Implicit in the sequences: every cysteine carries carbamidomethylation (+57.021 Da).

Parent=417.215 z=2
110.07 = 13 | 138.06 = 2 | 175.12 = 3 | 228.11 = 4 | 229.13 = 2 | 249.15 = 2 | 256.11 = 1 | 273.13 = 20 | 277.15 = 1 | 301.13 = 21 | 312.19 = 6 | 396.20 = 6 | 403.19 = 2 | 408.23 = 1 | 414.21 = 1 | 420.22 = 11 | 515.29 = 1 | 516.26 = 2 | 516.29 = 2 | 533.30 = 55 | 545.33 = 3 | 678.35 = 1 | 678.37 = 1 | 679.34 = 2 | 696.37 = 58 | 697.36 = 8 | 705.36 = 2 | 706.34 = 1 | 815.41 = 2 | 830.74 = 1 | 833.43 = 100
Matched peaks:
| m/z | ion |
|---|---|
| 175.12 | y1 +R |
| 420.22 | y4 +SSA |
| 533.30 | y5 +L |
| 696.37 | y6 +Y |
| 301.13 | b2 +HY |
| 414.21 | b3 +L |
| 229.13 | y2-17 |
| 403.19 | y4-17 |
| 515.29 | y5-18 |
| 516.26 | y5-17 |
| 678.35 | y6-18 |
| 679.34 | y6-17 |
| 396.20 | b3-18 |
| 273.13 | a2 |
| 833.43 | prec |
| 277.15 | internal YL |
| 110.07 | imm H |
Assignment: HYLSSAR, 98%
Modified residues: none
Explained intensity: 89%
Protein: Large ribosomal subunit protein uL4 (rplD, P56032)
Position in protein: 37-43
Taxon: Helicobacter pylori
Observed mass: 832.415 Da
Order not fixed by the main ion series: S4-A6

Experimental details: Sample conditions: organism: Helicobacter pylori. Proteins were proteolysed with trypsin.